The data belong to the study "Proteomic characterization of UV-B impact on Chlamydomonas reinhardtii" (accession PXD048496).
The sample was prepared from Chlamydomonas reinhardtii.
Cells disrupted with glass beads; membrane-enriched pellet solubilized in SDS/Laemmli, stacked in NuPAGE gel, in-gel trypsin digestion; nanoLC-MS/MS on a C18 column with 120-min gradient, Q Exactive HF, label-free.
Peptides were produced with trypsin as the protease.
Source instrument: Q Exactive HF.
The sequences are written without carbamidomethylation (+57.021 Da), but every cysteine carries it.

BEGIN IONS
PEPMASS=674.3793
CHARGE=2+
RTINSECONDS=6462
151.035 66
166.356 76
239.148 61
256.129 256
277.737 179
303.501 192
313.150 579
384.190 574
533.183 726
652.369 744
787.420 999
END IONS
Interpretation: (fo)-GAVGALLVYDITK, 30%; or none of these, 70%
Observed mass: 1346.744 Da
Ions assigned:
m/z 256.129: b3+
m/z 313.150: b4+
m/z 384.190: b5+